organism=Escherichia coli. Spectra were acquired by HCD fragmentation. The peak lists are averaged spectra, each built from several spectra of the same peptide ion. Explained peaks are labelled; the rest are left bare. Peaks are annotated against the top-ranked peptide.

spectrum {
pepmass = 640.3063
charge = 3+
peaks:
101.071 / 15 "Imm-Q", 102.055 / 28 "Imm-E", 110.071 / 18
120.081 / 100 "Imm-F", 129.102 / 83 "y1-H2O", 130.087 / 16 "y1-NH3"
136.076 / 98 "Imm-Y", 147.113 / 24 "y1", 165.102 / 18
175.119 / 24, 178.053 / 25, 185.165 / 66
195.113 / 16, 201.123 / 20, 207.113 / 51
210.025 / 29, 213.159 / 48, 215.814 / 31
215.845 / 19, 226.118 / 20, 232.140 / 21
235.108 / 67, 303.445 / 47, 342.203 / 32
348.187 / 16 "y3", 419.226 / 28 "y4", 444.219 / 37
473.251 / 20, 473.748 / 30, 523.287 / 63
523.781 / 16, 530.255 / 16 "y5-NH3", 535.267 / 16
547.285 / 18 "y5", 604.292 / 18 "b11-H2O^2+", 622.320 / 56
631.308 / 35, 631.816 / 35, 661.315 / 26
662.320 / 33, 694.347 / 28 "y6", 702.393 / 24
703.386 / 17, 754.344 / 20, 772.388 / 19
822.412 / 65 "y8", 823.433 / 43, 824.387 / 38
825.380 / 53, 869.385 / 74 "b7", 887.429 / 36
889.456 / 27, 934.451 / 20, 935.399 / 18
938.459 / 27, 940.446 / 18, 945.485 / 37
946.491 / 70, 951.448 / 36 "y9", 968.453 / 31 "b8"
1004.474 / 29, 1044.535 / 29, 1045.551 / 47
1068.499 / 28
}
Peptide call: NYRASYNVEGAFQASNK, probability 0.99
Mods: none; Molecular formula: C83H123N25O28; Monoisotopic mass: 1917.8969 Da; Explained intensity: 31%; Cleavages seen: 8 of 16; Source protein: Uncharacterized lipoprotein YajG (yajG, P0ADA5); Species: Escherichia coli; Order not fixed by the main ion series: N1-N7, G10-A11, S15-N16